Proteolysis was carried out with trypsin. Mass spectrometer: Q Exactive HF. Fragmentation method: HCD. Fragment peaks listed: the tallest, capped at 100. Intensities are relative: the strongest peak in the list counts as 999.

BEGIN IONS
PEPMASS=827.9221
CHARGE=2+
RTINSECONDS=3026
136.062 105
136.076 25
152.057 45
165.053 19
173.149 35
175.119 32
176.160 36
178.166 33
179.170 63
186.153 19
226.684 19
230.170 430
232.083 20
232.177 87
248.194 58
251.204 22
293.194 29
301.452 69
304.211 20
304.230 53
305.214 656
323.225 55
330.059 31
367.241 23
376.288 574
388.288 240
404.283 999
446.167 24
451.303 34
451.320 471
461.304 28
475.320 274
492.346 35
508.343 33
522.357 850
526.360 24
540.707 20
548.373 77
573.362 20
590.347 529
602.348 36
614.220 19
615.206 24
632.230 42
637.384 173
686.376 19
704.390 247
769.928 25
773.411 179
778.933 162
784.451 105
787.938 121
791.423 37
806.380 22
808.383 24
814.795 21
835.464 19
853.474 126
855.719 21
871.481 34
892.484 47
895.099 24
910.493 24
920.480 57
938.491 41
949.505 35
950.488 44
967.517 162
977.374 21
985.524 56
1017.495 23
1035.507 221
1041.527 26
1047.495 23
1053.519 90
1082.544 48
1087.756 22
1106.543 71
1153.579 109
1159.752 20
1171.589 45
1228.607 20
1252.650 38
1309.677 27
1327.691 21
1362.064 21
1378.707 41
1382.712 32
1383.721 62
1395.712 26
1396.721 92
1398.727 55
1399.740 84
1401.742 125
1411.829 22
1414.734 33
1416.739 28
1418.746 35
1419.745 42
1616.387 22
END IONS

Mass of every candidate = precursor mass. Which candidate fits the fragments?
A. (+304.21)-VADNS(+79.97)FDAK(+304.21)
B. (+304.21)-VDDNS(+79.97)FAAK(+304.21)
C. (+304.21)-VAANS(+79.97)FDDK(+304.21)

A, namely (+304.21)-VADNS(+79.97)FDAK(+304.21).

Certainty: 99%
Fragment assignments: whole tag 305.21, a(1) 376.29, b(1) 404.28, y(1) 451.32, b(2) 475.32, y(2) 522.36, b(3) 590.35, y(3) 637.38, b(4)-H2O 686.38, b(4) 704.39, b(5)-H3PO4 773.41, precursor-H3PO4^2+ 778.93, y(4) 784.45, y(5)-H3PO4 853.47, b(6)-H3PO4 920.48, y(6)-H3PO4 967.52, b(7)-H3PO4 1035.51, y(7)-H3PO4 1082.54, b(8)-H3PO4 1106.54, y(8)-H3PO4 1153.58